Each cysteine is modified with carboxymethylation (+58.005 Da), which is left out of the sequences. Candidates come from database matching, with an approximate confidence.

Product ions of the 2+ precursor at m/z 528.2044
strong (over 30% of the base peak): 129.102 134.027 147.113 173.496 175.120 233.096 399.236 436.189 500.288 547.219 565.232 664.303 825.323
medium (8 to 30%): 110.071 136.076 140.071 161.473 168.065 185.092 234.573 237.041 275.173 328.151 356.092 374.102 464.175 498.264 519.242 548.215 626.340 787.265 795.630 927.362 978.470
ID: ETCVECQK [very high]
Modifications: only the fixed ones
Calculated mass: 1054.3947 Da
Precursor error: -0.4 ppm
Taxon: Homo sapiens
Measured neutral mass: 1054.394 Da
Order not shown by the fragments: E1-T2
Fragment ions: 129.102 [y1-H2O] | 147.113 [y1] | 275.173 [y2] | 374.102 [b3-H2O] | 436.189 [y3] | 547.219 [y4-H2O] | 565.232 [y4] | 664.303 [y5] | 825.323 [y6]

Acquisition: The sample was sourced from Homo sapiens. Doxycycline-induced BirA-Rho GTPase, 50 uM biotin 16 h, RIPA lysis, streptavidin pulldown, gel stacking band, trypsin digestion, nanoLC 3 h gradient, Orbitrap Fusion HCD, Mascot search. Protease: trypsin. The data come from Orbitrap Fusion.